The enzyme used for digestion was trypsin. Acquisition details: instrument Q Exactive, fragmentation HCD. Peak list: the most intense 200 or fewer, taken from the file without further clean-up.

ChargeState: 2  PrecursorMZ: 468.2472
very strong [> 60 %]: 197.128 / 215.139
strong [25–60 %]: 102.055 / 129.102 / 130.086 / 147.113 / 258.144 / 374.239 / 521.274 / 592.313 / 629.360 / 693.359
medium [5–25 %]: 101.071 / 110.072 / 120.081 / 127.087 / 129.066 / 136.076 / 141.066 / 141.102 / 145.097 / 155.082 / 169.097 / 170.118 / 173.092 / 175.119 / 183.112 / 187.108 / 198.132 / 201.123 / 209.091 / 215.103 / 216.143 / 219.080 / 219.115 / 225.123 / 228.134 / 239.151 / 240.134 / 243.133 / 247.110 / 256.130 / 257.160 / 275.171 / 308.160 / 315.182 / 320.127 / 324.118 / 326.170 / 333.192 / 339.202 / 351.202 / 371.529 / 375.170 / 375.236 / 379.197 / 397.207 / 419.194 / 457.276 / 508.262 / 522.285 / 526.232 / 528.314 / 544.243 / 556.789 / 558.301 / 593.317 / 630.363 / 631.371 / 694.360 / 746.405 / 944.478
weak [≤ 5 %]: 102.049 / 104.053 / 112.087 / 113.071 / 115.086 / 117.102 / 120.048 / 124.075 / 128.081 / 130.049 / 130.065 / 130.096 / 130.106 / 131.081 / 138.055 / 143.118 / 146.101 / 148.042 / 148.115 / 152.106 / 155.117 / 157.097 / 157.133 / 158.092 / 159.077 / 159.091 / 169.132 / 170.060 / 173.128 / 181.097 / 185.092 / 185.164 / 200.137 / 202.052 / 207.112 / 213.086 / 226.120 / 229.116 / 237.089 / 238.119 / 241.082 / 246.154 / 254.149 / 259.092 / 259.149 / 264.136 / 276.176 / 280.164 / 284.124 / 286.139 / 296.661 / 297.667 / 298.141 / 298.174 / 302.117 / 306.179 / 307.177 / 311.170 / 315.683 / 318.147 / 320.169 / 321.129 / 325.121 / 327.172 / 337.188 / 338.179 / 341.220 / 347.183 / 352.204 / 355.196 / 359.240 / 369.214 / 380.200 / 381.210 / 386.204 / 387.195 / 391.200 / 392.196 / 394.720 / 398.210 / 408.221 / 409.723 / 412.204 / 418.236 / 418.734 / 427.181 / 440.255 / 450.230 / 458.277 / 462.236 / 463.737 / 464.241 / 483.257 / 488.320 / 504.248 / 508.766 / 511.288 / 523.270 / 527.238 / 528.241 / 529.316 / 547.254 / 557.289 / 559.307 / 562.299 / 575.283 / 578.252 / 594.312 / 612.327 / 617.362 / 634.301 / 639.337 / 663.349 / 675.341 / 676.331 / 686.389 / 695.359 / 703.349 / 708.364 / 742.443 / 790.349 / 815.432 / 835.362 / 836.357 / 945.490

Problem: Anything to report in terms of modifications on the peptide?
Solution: The answer is yes: oxidation on M5.

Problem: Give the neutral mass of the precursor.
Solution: 934.480 Da. Working: subtract the proton mass 1.00728 from the m/z, then multiply by 2.

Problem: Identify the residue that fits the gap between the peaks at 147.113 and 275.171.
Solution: Difference 128.058, in line with glutamine (Q) (residue mass 128.059).

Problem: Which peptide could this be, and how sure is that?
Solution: ELTAM(ox)VQK 99%

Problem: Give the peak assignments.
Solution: 101.07 = imm. Q, 102.06 = a1, 104.05 = imm. M, 129.10 = y1-H2O, 130.09 = y1-NH3, 147.11 = y1, 148.12 = y1 isotope, 215.14 = a2, 216.14 = a2 isotope, 225.12 = b2-H2O, 243.13 = b2, 257.16 = y2-H2O, 258.14 = y2-NH3, 259.15 = y2-NH3 isotope, 275.17 = y2, 276.18 = y2 isotope, 296.66 = y5²⁺, 302.12 = int. TAM(ox)-H2O, 315.18 = y6-CH4SO²⁺, 315.68 = y6-CH4SO²⁺ isotope, 318.15 = int. AM(ox)V, 320.13 = int. TAM(ox), 321.13 = int. TAM(ox) isotope, 326.17 = b3-H2O, 327.17 = b3-H2O isotope, 338.18 = y6-H2O²⁺, 347.18 = y6²⁺, 374.24 = y3, 375.17 = int. M(ox)VQ, 394.72 = y7-H2O²⁺, 397.21 = b4-H2O, 398.21 = b4-H2O isotope, 419.19 = int. TAM(ox)V, 457.28 = y4-CH4SO, 458.28 = y4-CH4SO isotope, 504.25 = y4-NH3, 521.27 = y4, 528.31 = y5-CH4SO, 529.32 = y5-CH4SO isotope, 544.24 = b5-H2O, 575.28 = y5-NH3, 592.31 = y5, 593.32 = y5 isotope, 629.36 = y6-CH4SO, 630.36 = y6-CH4SO isotope, 676.33 = y6-NH3, 693.36 = y6, 694.36 = y6 isotope, 695.36 = y6 2nd isotope, 742.44 = y7-CH4SO

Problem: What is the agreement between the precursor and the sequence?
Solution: The m/z calculates to 468.2470, so the error is +0.5 ppm.

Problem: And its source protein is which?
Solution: Small ribosomal subunit protein uS3 (RpS3, Q06559), residues 70 to 77 (other genes whose proteins hold it: 1).